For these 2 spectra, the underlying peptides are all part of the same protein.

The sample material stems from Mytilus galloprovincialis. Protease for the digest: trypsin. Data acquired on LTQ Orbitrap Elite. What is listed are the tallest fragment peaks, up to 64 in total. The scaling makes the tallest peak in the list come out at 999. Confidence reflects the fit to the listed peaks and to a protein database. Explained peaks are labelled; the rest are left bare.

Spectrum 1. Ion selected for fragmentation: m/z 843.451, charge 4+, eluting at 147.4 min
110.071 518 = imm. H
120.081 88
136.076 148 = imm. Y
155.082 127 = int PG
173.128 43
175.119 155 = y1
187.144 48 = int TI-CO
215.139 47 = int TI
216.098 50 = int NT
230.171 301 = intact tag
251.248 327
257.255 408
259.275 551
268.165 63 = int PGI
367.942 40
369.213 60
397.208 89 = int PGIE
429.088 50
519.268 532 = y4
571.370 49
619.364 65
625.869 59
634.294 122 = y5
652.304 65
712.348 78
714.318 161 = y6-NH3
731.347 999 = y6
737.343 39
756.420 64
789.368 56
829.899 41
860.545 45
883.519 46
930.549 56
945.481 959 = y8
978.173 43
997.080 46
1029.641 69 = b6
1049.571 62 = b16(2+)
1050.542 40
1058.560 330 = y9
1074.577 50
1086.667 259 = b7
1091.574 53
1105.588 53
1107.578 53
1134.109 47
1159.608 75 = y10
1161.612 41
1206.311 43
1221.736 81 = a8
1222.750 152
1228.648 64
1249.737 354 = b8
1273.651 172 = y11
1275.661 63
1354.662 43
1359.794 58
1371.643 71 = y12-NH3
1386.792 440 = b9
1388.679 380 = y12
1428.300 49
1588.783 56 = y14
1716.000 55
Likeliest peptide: [TMT6plex]-NK[TMT6plex]SAGIGYHPGIESIDNTITIPDSWAR
Estimated probability: 99%
Other contenders: n/a

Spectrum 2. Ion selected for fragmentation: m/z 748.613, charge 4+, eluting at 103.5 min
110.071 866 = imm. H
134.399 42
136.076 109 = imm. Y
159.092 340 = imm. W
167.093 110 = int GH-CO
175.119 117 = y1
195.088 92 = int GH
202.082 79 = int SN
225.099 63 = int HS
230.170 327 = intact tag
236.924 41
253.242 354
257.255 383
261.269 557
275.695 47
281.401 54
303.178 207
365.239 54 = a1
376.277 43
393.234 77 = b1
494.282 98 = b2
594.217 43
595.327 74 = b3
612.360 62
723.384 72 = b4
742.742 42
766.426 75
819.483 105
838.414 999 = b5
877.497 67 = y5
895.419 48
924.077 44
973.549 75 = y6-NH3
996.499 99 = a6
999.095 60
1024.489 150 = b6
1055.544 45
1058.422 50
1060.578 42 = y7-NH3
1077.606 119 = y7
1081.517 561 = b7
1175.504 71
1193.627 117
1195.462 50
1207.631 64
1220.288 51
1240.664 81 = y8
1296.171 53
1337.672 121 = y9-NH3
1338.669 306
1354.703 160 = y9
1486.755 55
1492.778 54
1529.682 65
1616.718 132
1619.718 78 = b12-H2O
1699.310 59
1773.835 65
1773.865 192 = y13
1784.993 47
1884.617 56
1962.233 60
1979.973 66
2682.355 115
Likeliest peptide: [TMT6plex]-YTTQDWGHSNSMNYSLSEK[TMT6plex]ER
Estimated probability: 99%
Other contenders: n/a

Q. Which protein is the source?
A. Tektin (MGAL_10B037938, A0A8B6HQ37).

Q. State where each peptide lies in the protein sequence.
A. YTTQDWGHSNSMNYSLSEKER (88-108), NKSAGIGYHPGIESIDNTITIPDSWAR (270-296).

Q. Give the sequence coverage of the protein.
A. The peptides cover 48 of the 489 residues, i.e. 10%.